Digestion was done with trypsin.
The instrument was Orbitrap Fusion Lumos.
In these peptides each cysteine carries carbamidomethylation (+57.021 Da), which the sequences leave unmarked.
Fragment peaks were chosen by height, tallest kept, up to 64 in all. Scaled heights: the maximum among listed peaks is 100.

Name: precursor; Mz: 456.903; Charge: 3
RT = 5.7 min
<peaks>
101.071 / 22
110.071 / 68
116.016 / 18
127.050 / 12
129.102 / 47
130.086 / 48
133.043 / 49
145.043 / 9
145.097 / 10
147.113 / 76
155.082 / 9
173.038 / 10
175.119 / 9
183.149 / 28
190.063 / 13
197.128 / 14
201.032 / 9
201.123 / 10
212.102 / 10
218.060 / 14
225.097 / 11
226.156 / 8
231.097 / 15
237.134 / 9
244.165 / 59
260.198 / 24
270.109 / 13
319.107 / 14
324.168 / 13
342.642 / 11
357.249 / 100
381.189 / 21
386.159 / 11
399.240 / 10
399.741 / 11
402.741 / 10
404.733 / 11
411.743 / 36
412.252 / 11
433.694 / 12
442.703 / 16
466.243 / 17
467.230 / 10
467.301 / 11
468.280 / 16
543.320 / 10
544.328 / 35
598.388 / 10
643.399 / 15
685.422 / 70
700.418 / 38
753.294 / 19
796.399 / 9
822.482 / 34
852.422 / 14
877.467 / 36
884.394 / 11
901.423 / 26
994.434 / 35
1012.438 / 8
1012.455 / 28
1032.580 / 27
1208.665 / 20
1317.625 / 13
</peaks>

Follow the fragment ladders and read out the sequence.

The precursor appears at m/z 456.903 with charge 3+; its neutral mass is 1367.687 Da.

Series: y; read from: C-terminus; start: water plus a proton (19.018):
y1 147.113: +128.095 = K
y2 260.198: +113.085 = L/I
y3 357.249: +97.051 = P
y5 598.388: +241.139 = maybe L/I + Q; order not shown
y6 685.422: +87.034 = S
y7 822.482: +137.060 = H
y ion 1208.665: +386.183 = a gap (residues unknown)
Last y ion to MH+: 160.03 = C(+57.02)

The b-ion series, read from the N-terminus, with a start of 1.007 (one proton):
b2 218.060: +217.053 = maybe C(+57.02) + G; order not shown
b3 319.107: +101.047 = T
b ion 884.394: +565.287 = a gap (residues unknown)
b ion 1012.455: +128.061 = Q
Step from the final b ion to the whole peptide (MH+ - H2O): 338.23 = a gap (residues unknown)

Given the precursor mass, the b ion at 218.060 and the y ion at 1208.665 break bonds that are 57.02 apart: G
Given the precursor mass, the b ion at 319.107 and the y ion at 822.482 break bonds that are 228.11 apart: maybe D + L/I, or E + V, or M + P; order not shown
Given the precursor mass, the b ion at 884.394 and the y ion at 598.388 break bonds that are 113.08 apart: L/I

The steps fix CGT{228.11}HSLQPLK, where a mass stands for residues that they leave open. L stands for leucine or isoleucine, which have the same mass.

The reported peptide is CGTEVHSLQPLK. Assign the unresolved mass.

EV accounts for the 228.11 gap (calc. 228.111).
The whole peptide comes to 1367.687 Da, against 1367.687 measured.

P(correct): 99%
Fragment ions:
ion	m/z
imm(Q)	101.071
imm(H)	110.071
y1-H2O	129.102
y1-NH3	130.086
a1	133.043
y1	147.113
a2	190.063
internal SL	201.123
b2	218.060
internal HS	225.097
internal TE	231.097
internal VH	237.134
y2	260.198
b3	319.107
internal VHS	324.168
b6++	342.642
y3	357.249
b7++	386.159
y7-H2O++	402.741
y7++	411.743
b8-H2O++	433.694
b8++	442.703
internal HSLQ	466.243
y4-H2O	467.301
y4-NH3	468.280
y5	598.388
y6	685.422
b7-H2O	753.294
y7	822.482
b8	884.394
b9-H2O	994.434
b9	1012.455
y9-H2O	1032.580
y11	1208.665